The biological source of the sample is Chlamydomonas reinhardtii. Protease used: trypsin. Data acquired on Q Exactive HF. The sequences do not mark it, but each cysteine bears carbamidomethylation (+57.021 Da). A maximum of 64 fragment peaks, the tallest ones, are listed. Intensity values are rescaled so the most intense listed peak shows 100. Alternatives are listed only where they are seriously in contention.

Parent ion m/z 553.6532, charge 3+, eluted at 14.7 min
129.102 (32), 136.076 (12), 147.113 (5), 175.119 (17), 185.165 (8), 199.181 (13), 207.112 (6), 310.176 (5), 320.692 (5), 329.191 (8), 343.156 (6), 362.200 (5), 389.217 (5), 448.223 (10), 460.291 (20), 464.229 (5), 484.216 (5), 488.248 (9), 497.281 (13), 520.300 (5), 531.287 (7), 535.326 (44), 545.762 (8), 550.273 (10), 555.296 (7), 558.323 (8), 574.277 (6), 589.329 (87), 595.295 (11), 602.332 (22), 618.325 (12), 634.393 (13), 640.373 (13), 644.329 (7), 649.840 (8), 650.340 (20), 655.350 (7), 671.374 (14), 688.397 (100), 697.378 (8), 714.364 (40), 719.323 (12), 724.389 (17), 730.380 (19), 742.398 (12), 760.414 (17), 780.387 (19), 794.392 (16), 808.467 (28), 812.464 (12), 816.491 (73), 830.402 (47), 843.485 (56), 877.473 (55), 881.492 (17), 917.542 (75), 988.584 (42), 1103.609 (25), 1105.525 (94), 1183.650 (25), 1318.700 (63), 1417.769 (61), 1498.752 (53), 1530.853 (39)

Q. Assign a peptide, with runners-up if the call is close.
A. KLVDTNATKVESVVR, 99%

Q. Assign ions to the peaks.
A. 175.119 = y1, 460.291 = y4, 589.329 = y5, 602.332 = y11 2+, 671.374 = b6, 688.397 = y6, 724.389 = b7-H2O, 742.398 = b7, 816.491 = y7, 917.542 = y8, 988.584 = y9, 1318.700 = y12, 1417.769 = y13, 1530.853 = y14

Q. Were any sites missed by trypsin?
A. 2, located after K1 and K9.

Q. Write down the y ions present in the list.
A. y1, y4, y5, y6, y7, y8, y9, y11, y12, y13 and y14.

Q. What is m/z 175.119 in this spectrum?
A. It is y1 at m/z 175.119: the last residue (R), charge 1+.